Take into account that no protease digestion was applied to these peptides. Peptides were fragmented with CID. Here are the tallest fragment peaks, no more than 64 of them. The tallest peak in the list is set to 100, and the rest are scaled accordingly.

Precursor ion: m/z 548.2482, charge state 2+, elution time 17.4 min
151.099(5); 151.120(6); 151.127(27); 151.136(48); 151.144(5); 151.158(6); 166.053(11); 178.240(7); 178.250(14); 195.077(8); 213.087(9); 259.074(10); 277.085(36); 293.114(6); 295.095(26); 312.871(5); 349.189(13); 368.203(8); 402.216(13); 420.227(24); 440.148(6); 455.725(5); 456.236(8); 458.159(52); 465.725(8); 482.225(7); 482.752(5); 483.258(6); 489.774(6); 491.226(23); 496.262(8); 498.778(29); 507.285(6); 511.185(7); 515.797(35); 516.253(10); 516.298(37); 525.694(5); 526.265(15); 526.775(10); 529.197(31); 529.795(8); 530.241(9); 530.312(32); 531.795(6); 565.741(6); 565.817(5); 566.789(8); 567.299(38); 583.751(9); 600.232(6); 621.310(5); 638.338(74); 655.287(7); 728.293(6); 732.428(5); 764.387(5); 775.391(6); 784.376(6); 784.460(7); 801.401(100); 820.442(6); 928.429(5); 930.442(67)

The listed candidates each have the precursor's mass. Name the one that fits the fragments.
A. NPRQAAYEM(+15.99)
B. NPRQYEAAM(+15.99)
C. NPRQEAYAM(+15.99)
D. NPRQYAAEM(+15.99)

Answer: A, NPRQAAYEM(+15.99). Matched b and y fragment ions: 14 for A, 8 for B, 8 for C and 10 for D.

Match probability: 0.99
Ions assigned:
y1+: 166.053
b2-NH3+: 195.077
y2-H2O+: 277.085
int YE: 293.114
y2+: 295.095
b3+: 368.203
y3-H2O+: 440.148
y3+: 458.159
b8++: 465.725
y8-H2O++: 482.225
y8++: 491.226
b4+: 496.262
y4-H2O+: 511.185
parent-CH4SO++: 516.253
y4+: 529.197
b5+: 567.299
y5+: 600.232
b6-NH3+: 621.310
b6+: 638.338
y6+: 728.293
b7-NH3+: 784.376
b7+: 801.401
b8+: 930.442